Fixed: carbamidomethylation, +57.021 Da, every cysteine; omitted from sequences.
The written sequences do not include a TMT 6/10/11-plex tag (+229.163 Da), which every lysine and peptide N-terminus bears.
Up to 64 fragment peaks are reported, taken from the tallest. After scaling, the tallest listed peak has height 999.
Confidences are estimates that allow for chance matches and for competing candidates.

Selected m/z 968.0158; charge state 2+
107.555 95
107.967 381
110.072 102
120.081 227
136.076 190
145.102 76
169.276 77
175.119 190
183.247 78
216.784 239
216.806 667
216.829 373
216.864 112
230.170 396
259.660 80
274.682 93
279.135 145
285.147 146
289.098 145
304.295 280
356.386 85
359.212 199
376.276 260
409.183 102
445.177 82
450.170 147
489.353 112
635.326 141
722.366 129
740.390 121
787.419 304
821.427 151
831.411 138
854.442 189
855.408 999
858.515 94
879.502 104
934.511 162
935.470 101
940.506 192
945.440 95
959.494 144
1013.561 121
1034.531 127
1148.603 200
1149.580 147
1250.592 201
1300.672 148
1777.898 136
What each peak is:
y1 +R: 175.119
y7: 787.419
b1 +E: 359.212
b3 +FE: 635.326
b4 +S: 722.366
b5 +V: 821.427
b6 +L: 934.511
b8 +VD: 1148.603
prec-NH3++: 959.494
imm. H: 110.072
imm. F: 120.081
cleaved tag: 230.170
Leading candidate: EFESVLVDAFSHVAR
Estimated confidence: 99%
Modifications: only the fixed ones
Formula: C85[13C]4H136N21[15N]O26
Error: +3.6 ppm
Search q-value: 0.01
Source protein: Regulation of nuclear pre-mRNA domain-containing protein (Rprd1b, B5DEK0)
Taxon: Rattus norvegicus
Observed mass: 1934.017 Da
Stretches of unproven order: F2-E3, V7-D8, A9-A14

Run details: Taxon: Rattus norvegicus. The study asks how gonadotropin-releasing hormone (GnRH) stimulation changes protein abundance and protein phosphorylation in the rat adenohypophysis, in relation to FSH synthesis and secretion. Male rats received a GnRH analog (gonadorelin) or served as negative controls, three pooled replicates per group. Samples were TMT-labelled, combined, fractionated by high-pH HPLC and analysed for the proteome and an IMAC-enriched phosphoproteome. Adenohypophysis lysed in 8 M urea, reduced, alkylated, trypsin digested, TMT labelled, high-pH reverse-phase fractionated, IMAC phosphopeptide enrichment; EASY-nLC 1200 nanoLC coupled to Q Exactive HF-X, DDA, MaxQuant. Sample details: material: adenohypophysis; multiplexed conditions: negative control and GnRH (gonadorelin) treated. Digestion was done with trypsin. MS/MS fragmentation: HCD.